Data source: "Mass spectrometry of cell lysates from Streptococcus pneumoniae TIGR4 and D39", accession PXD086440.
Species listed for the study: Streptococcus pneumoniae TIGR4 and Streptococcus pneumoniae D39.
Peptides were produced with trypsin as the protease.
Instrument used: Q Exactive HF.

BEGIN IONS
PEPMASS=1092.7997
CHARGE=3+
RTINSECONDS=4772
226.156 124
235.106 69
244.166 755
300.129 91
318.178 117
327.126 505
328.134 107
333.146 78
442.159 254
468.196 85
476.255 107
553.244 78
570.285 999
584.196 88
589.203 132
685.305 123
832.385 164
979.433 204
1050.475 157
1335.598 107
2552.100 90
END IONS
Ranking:
  FGIAGSGMHC(cam)NM(ox)SLFDAEGNNAFFDPNDPK (confidence 45%)
  FGIAGSGM(ox)HC(cam)NMSLFDAEGNNAFFDPNDPK (confidence 40%)
From protein: Glutamine synthetase (glnA, A0A0H2ZNI4) | Taxon: Streptococcus pneumoniae | Precursor neutral mass: 3275.377 Da
Identified fragments (top candidate):
244.166 → y2
570.285 → y5
685.305 → y6
832.385 → y7
979.433 → y8
1050.475 → y9
1335.598 → y12
318.178 → b3
226.156 → y2-H2O
300.129 → int NNA
327.126 → int DPN